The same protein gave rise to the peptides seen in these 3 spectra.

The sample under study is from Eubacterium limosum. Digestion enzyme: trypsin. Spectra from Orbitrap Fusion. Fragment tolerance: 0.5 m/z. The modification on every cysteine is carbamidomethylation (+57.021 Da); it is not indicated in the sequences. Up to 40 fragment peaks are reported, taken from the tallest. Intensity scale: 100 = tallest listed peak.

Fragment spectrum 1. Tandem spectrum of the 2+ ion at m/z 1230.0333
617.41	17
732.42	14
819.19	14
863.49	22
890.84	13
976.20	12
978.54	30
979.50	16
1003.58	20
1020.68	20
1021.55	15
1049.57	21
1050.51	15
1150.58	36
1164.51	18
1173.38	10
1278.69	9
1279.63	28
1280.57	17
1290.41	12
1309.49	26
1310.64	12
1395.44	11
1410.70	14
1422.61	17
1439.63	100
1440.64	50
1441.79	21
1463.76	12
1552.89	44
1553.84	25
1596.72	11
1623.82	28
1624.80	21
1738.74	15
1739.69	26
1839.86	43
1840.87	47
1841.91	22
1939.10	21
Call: NYENVTDALCETADMDELVEK (99%)
Annotated peaks: 617.41: y5; 732.42: y6 +D; 863.49: y7 +M; 978.54: y8 +D; 1049.57: y9 +A; 1150.58: y10 +T; 1279.63: y11 +E; 1439.63: y12 +C; 1552.89: y13 +L; 1623.82: y14 +A; 1738.74: y15 +D; 1839.86: y16 +T; 1939.10: y17 +V; 1173.38: y20++ +YEN; 1020.68: b9; 1309.49: b11 +CE; 1410.70: b12 +T; 1596.72: b14 +AD; 1422.61: y12-NH3; 1003.58: b9-NH3; 1463.76: b13-H2O; 979.50: y8 isotope; 1021.55: b9 isotope; 1050.51: y9 isotope; 1280.57: y11 isotope; 1310.64: b11 isotope; 1440.64: y12 isotope; 1553.84: y13 isotope; 1624.80: y14 isotope; 1840.87: y16 isotope

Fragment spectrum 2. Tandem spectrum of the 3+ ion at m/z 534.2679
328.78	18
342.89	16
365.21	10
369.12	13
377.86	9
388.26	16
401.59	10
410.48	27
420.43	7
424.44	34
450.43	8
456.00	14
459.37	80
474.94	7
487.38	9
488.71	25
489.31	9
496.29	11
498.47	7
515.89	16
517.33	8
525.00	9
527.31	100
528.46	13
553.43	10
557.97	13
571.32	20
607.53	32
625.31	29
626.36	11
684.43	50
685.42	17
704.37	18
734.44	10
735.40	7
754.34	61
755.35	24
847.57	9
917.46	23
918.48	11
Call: LKDVDIYEEWYK (99%)
Annotated peaks: 496.29: y3 +WYK; 625.31: y4 +E; 754.34: y5 +E; 377.86: y5++; 917.46: y6 +Y; 459.37: y6++; 515.89: y7++ +I; 571.32: b5; 684.43: b6 +I; 342.89: b6++; 847.57: b7 +Y; 424.44: b7++; 488.71: b8++ +E; 553.43: b9++ +E; 450.43: y6-H2O++; 626.36: y4 isotope; 685.42: b6 isotope; 755.35: y5 isotope; 918.48: y6 isotope

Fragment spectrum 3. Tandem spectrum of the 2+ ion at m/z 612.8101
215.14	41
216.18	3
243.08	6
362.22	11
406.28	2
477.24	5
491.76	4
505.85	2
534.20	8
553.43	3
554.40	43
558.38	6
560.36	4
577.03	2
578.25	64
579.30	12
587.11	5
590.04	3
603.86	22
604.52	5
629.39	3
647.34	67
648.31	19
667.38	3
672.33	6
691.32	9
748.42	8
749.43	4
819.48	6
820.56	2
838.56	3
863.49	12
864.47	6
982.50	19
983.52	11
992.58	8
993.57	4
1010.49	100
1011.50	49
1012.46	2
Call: TGIDFITDFPV (99%)
Annotated peaks: 215.14: y2 +PV; 362.22: y3 +F; 477.24: y4 +D; 578.25: y5 +T; 691.32: y6 +I; 838.56: y7 +F; 534.20: b5; 647.34: b6 +I; 748.42: b7 +T; 863.49: b8 +D; 1010.49: b9 +F; 560.36: y5-H2O; 629.39: b6-H2O; 992.58: b9-H2O; 982.50: a9; 603.86: parent-H2O++; 579.30: y5 isotope; 648.31: b6 isotope; 749.43: b7 isotope; 864.47: b8 isotope; 993.57: b9-H2O isotope; 1011.50: b9 isotope

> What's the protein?
N-acetyl-gamma-glutamyl-phosphate reductase (argC, A0AAC9W4J3).

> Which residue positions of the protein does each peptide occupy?
NYENVTDALCETADMDELVEK (48-68), LKDVDIYEEWYK (104-115), TGIDFITDFPV (336-346).

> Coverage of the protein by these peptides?
The covered part amounts to 44 of 346 residues (13%).